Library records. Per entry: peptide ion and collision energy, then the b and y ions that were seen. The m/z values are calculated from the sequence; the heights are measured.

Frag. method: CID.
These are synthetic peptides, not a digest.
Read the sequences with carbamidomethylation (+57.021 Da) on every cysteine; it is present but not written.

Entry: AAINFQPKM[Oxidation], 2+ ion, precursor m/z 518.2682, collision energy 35
166.05   0.050 (y1),
256.17   0.080 (b3),
294.15   0.060 (y2),
333.67   0.020 (y5++),
370.21   0.080 (b4),
390.69   0.030 (y6++),
391.20   1.000 (y3),
447.23   0.610 (y7++),
482.75   0.050 (y8++),
645.34   0.420 (b6),
666.33   0.290 (y5),
742.39   0.020 (b7),
780.37   0.450 (y6),
870.48   0.090 (b8),
893.45   0.100 (y7)

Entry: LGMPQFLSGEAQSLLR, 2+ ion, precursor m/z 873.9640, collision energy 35
288.20   0.010 (y2),
401.29   0.020 (y3),
488.32   0.060 (y4),
527.26   0.020 (b5),
616.38   0.050 (y5),
674.33   0.060 (b6),
687.41   0.120 (y6),
723.39   1.000 (y13++),
787.42   0.100 (b7),
788.91   0.110 (y14++),
816.46   0.040 (y7),
817.42   0.020 (y15++),
960.51   0.330 (y9),
1060.51   0.030 (b10),
1073.59   0.160 (y10),
1131.55   0.020 (b11),
1220.66   0.120 (y11),
1259.61   0.030 (b12),
1348.72   0.020 (y12),
1445.77   0.030 (y13),
1572.81   0.020 (b15)

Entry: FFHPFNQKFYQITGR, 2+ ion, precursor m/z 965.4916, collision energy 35
333.19   0.020 (y3),
432.20   0.320 (b3),
446.27   0.040 (y4),
574.33   0.040 (y5),
627.83   0.020 (y10++),
676.32   0.020 (b5),
701.37   0.030 (y11++),
737.39   0.130 (y6),
749.89   0.490 (y12++),
790.37   0.050 (b6),
818.42   0.350 (y13++),
884.46   0.180 (y7),
891.96   0.040 (y14++),
918.43   0.070 (b7),
1012.56   0.140 (y8),
1046.52   0.060 (b8),
1140.62   0.080 (y9),
1193.59   0.030 (b9),
1254.66   0.160 (y10),
1356.65   0.040 (b10),
1401.73   0.130 (y11),
1484.71   0.020 (b11),
1498.78   1.000 (y12),
1597.80   0.040 (b12),
1698.84   0.010 (b13)

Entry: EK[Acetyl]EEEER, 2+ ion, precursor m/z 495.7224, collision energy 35
175.12   0.220 (y1),
281.63   1.000 (y4++),
300.16   0.100 (b2),
304.16   0.430 (y2),
344.15   0.070 (b5++),
346.15   0.040 (y5++),
429.20   0.100 (b3),
431.20   0.210 (y6++),
433.20   0.560 (y3),
558.24   0.090 (b4),
562.25   0.790 (y4),
687.28   0.140 (b5),
691.29   1.000 (y5),
816.33   0.050 (b6),
861.39   0.130 (y6)

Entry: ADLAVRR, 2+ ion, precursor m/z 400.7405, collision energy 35
175.12   0.070 (y1),
187.07   0.030 (b2),
251.17   0.020 (y4++),
300.16   0.020 (b3),
307.71   1.000 (y5++),
365.22   0.020 (y6++),
371.19   0.020 (b4),
430.29   0.020 (y3),
501.33   0.020 (y4),
626.36   0.050 (b6)

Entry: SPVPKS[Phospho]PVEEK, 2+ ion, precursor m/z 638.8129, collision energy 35
185.09   0.030 (b2),
276.16   0.120 (y2),
284.16   0.250 (b3),
381.21   0.020 (b4),
387.18   0.120 (b7++),
405.20   0.070 (y3),
448.71   0.190 (y7++),
497.24   0.650 (y8++),
504.27   0.030 (y4),
509.31   0.060 (b5),
546.77   0.480 (y9++),
565.76   0.040 (b10++),
595.30   0.050 (y10++),
601.32   0.550 (y5),
676.31   0.030 (b6),
768.32   0.090 (y6),
872.43   0.070 (b8),
896.41   0.200 (y7),
993.47   1.000 (y8),
1001.47   0.140 (b9),
1092.53   0.050 (y9),
1130.51   0.070 (b10)

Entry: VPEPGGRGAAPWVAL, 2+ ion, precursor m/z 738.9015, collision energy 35
326.17   0.060 (b3),
495.26   0.010 (b11++),
576.32   0.190 (y12++),
585.34   0.250 (y5),
588.30   0.630 (b12++),
637.84   1.000 (b13++),
640.84   0.020 (y13++),
656.38   0.050 (y6),
673.35   0.710 (b14++),
689.37   0.230 (y14++),
693.37   0.020 (b7),
821.43   0.080 (b9),
892.46   0.500 (b10),
989.52   0.020 (b11),
997.56   0.010 (y10),
1054.58   0.020 (y11),
1151.63   0.260 (y12),
1175.60   0.120 (b12),
1274.66   0.040 (b13),
1280.67   0.050 (y13)

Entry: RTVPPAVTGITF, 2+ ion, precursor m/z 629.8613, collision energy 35
267.13   0.220 (y2),
357.22   0.160 (b3),
437.24   0.020 (y4),
440.26   0.050 (b9++),
454.28   0.010 (b4),
496.80   0.390 (b10++),
538.29   0.250 (y5),
547.32   1.000 (b11++),
622.37   0.030 (b6),
721.44   0.220 (b7),
822.48   0.070 (b8),
879.50   0.100 (b9),
902.50   0.200 (y9),
992.59   0.380 (b10),
1093.64   0.010 (b11)

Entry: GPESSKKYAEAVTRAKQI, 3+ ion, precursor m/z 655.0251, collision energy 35
260.16   0.030 (y2),
284.12   0.040 (b3),
293.65   0.010 (b6++),
357.69   0.010 (b7++),
371.16   0.020 (b4),
388.26   0.020 (y3),
439.22   0.030 (b8++),
443.78   0.050 (y8++),
458.19   0.030 (b5),
459.29   0.030 (y4),
474.74   0.060 (b9++),
508.30   0.040 (y9++),
539.26   0.110 (b10++),
543.82   0.030 (y10++),
574.78   0.150 (b11++),
586.28   0.080 (b6),
615.39   0.110 (y5),
624.32   0.220 (b12++),
625.35   0.130 (y11++),
674.84   0.010 (b13++),
689.40   0.060 (y12++),
714.38   0.040 (b7),
716.44   0.240 (y6),
752.89   0.080 (b14++),
753.44   0.080 (y13++),
788.41   0.140 (b15++),
796.96   0.080 (y14++),
815.51   0.150 (y7),
840.48   0.250 (y15++),
852.46   1.000 (b16++),
877.44   0.050 (b8),
886.55   0.120 (y8),
905.00   0.130 (y16++),
916.49   0.070 (b17++),
948.48   0.040 (b9),
953.52   0.010 (y17++),
1015.59   0.040 (y9),
1077.52   0.050 (b10),
1086.63   0.020 (y10)

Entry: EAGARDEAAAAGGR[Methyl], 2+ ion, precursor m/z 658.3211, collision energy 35
201.09   0.010 (b2),
246.16   0.020 (y2),
303.18   0.050 (y3),
329.15   0.020 (b4),
374.21   0.080 (y4),
436.20   0.020 (b9++),
445.25   0.110 (y5),
471.72   0.020 (b10++),
485.25   0.120 (b5),
516.29   0.100 (y6),
529.77   0.040 (y11++),
535.75   0.020 (b12++),
558.28   0.070 (y12++),
564.26   0.020 (b13++),
587.33   0.350 (y7),
593.80   1.000 (y13++),
600.27   0.450 (b6),
716.37   0.220 (y8),
729.32   0.150 (b7),
800.35   0.050 (b8),
831.40   0.190 (y9),
871.39   0.110 (b9),
942.43   0.060 (b10),
1013.46   0.060 (b11),
1070.49   0.040 (b12),
1127.51   0.140 (b13)

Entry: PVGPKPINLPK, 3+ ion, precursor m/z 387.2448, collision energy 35
147.11   0.020 (y1),
197.13   0.100 (b2),
240.15   0.040 (b5++),
244.17   0.070 (y2),
254.15   0.030 (b3),
288.68   0.020 (b6++),
341.22   0.350 (y6++),
345.22   0.030 (b7++),
351.20   0.020 (b4),
357.25   0.020 (y3),
402.24   0.010 (b8++),
405.27   0.030 (y7++),
453.79   0.050 (y8++),
458.78   0.070 (b9++),
471.29   0.080 (y4),
479.30   0.070 (b5),
482.30   1.000 (y9++),
507.31   0.030 (b10++),
531.84   0.280 (y10++),
584.38   0.030 (y5),
681.43   0.130 (y6),
803.48   0.010 (b8),
916.56   0.010 (b9)

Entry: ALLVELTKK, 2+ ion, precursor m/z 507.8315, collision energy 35
147.11   0.030 (y1),
185.13   0.320 (b2),
275.21   0.050 (y2),
298.21   0.240 (b3),
359.23   0.030 (y6++),
376.26   0.110 (y3),
397.28   0.070 (b4),
415.77   1.000 (y7++),
472.31   0.210 (y8++),
489.34   0.180 (y4),
526.32   0.050 (b5),
618.38   0.520 (y5),
639.41   0.060 (b6),
717.45   0.770 (y6),
740.46   0.080 (b7),
830.53   0.760 (y7),
868.55   0.050 (b8)

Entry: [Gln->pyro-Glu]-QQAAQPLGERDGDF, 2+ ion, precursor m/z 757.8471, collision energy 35
240.10   0.040 (b2),
281.11   0.010 (y2),
311.14   0.270 (b3),
382.17   0.280 (b4),
453.16   0.030 (y4),
454.71   0.020 (y8++),
503.24   0.010 (y9++),
510.23   0.300 (b5),
567.26   0.050 (y10++),
589.28   0.020 (b11++),
602.78   0.050 (y11++),
607.28   0.020 (b6),
609.26   0.080 (y5),
617.79   0.010 (b12++),
638.30   0.420 (y12++),
675.31   0.080 (b13++),
702.33   0.010 (y13++),
720.37   0.120 (b7),
738.31   0.050 (y6),
777.39   0.030 (b8),
795.33   0.230 (y7),
906.43   0.040 (b9),
908.41   0.010 (y8),
1005.46   1.000 (y9),
1062.53   0.050 (b10),
1133.52   0.090 (y10),
1177.56   0.020 (b11),
1234.58   0.020 (b12),
1349.61   0.010 (b13)